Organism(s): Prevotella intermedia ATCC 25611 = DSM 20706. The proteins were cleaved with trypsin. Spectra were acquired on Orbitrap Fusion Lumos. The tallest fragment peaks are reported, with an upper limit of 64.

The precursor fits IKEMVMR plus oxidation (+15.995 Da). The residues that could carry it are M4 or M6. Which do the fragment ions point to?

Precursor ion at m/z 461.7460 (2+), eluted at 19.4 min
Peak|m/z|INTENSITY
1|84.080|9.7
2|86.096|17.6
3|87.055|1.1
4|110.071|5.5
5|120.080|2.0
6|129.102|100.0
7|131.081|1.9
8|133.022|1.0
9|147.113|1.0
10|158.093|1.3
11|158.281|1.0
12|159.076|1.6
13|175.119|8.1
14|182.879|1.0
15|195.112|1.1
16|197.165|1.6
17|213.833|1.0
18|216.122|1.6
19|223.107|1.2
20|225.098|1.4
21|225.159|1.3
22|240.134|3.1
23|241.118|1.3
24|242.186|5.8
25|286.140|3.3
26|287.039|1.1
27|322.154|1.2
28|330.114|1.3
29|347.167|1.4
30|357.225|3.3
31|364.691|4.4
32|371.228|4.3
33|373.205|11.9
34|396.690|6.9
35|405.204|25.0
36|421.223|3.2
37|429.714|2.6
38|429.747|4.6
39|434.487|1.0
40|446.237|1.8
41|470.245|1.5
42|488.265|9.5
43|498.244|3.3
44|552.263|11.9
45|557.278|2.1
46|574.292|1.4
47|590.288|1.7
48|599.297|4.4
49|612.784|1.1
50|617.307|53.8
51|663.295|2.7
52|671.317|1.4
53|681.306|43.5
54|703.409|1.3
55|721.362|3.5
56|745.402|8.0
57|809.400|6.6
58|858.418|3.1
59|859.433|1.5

It is M6, and not M4, that fits y(2) at 322.154 and y(3) at 421.223. The peptide is IKEMVM(ox)R, with the modification on M6.

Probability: 99%
Annotated peaks:
175.119: y(1)
322.154: y(2)
421.223: y(3)
552.263: y(4)
681.306: y(5)
809.400: y(6)
405.204: y(6)^2
242.186: b(2)
371.228: b(3)
158.093: y(1)-17
357.225: y(3)-64
488.265: y(4)-64
617.307: y(5)-64
663.295: y(5)-18
745.402: y(6)-64
373.205: y(6)-64^2
396.690: y(6)-17^2
225.159: b(2)-17
429.747: precursor-64^2
84.080: imm. K-17
86.096: imm. L/I